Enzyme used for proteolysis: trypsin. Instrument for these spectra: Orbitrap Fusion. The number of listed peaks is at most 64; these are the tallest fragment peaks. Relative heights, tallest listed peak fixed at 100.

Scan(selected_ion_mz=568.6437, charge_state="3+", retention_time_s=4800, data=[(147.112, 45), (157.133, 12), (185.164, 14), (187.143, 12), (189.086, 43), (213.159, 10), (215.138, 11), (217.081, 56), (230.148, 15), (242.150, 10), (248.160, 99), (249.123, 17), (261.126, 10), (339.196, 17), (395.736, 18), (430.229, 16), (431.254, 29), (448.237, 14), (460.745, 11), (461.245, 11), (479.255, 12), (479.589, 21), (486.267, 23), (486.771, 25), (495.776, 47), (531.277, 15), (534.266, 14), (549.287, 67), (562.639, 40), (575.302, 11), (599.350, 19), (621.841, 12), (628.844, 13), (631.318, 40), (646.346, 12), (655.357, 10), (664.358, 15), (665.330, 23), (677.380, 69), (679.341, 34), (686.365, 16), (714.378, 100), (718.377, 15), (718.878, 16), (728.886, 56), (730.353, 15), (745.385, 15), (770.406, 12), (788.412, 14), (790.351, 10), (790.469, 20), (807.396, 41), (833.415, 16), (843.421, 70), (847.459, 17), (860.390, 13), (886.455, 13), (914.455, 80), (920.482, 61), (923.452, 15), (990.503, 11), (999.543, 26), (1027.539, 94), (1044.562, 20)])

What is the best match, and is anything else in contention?
SREIIDEALKTAETK, probability 0.99

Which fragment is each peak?
- 147.112: y1
- 230.148: y2-H2O
- 248.160: y2
- 339.196: y6 2+
- 395.736: y7 2+
- 430.229: y4-H2O
- 431.254: y8 2+
- 448.237: y4
- 486.267: b4
- 486.771: y9-H2O 2+
- 495.776: y9 2+
- 531.277: y5-H2O
- 549.287: y5
- 562.639: parent-H2O 3+
- 599.350: b5
- 628.844: b11 2+
- 655.357: b12-H2O 2+
- 664.358: b12 2+
- 677.380: y6
- 714.378: b6
- 728.886: b13 2+
- 770.406: b14-H2O 2+
- 790.469: y7
- 843.421: b7
- 886.455: a8
- 914.455: b8
- 999.543: a9
- 1027.539: b9

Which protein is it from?
Ribonuclease Y (rny, A0A3E2VJV6, Enterocloster citroniae), residues 43 to 57 (other genes whose proteins hold it: 2).

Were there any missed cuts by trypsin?
The missed-cleavage count is 2, with no cut after R2 and K10.

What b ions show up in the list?
b4, b5, b6, b7, b8, b9, b11, b12 and b13.

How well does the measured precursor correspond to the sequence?
The mass error is -0.5 ppm, as the calculated m/z is 568.6440.